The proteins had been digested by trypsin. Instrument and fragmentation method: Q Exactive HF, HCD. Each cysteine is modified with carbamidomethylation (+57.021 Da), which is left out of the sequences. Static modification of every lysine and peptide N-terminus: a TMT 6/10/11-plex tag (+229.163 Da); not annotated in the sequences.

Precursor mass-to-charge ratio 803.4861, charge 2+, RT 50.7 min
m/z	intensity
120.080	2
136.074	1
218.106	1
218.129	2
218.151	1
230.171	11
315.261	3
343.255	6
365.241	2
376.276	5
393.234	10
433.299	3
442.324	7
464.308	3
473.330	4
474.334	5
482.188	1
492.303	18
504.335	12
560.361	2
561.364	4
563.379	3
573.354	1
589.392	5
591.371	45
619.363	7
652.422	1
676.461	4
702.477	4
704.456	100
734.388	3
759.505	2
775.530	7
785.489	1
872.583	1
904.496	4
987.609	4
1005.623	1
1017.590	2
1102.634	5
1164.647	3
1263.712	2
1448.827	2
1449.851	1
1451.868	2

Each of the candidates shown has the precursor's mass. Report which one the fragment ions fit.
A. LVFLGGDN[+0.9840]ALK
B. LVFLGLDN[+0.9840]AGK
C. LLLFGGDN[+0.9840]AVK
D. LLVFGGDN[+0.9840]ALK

Option B. The matched b and y ions number 10 for A, 16 for B, 3 for C and 6 for D.

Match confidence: 99%
Peak labels: 376.276 = y1+, 433.299 = y2+, 504.335 = y3+, 619.363 = y4+, 734.388 = y5+, 904.496 = y7+, 1164.647 = y9+, 1263.712 = y10+, 343.255 = b1+, 442.324 = b2+, 589.392 = b3+, 702.477 = b4+, 759.505 = b5+, 872.583 = b6+, 987.609 = b7+, 1102.634 = b8+, 315.261 = a1+, 120.080 = F immonium, 230.171 = whole tag